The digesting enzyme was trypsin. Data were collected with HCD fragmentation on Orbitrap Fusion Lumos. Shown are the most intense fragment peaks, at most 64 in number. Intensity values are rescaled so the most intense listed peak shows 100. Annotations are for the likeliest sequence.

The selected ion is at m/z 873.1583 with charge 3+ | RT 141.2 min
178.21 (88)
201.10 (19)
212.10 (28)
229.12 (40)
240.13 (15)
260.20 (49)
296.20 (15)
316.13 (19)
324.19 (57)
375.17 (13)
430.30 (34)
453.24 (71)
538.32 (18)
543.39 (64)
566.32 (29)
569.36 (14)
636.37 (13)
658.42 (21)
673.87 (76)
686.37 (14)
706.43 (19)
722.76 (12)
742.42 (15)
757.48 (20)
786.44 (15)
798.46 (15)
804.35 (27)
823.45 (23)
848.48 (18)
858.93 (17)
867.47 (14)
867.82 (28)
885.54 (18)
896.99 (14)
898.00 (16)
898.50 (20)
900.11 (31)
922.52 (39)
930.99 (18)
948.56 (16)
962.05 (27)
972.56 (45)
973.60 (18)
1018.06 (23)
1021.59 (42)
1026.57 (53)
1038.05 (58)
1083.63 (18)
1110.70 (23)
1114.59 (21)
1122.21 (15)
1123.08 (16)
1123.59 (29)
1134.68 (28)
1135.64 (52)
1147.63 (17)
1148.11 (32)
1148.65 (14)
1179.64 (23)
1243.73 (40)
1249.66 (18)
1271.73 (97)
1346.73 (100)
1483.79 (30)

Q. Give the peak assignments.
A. 212.10 = internal PN; 229.12 = internal VE; 260.20 = y2; 296.20 = a3; 324.19 = b3; 375.17 = internal PNY; 430.30 = y4; 453.24 = b4; 538.32 = a5; 543.39 = y5; 566.32 = b5; 636.37 = b11²⁺; 658.42 = y6; 673.87 = y12²⁺; 757.48 = y7; 823.45 = b7; 848.48 = y15²⁺; 867.47 = precursor-NH3³⁺; 885.54 = y8; 898.00 = y16²⁺; 898.50 = y16²⁺ M+1; 922.52 = b8; 930.99 = b16²⁺; 962.05 = y17²⁺; 972.56 = y9; 1018.06 = y18-NH3²⁺; 1021.59 = b9; 1026.57 = y18²⁺; 1038.05 = b18²⁺; 1114.59 = b20-NH3²⁺; 1123.08 = b20²⁺; 1123.59 = b20²⁺ M+1; 1134.68 = b10; 1135.64 = y10; 1147.63 = y20²⁺; 1179.64 = b21²⁺; 1243.73 = a11; 1249.66 = y11; 1271.73 = b11; 1346.73 = y12; 1483.79 = y13

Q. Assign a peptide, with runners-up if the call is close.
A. (pyro)-QLVEIEKVVLHPNYSQVDIGLIK (confidence 0.99)

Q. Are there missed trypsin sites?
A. The count is 1, after K7.

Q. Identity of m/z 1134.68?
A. m/z 1134.68, ion b10, the first 10 residues (QLVEIEKVVL), charge 1+.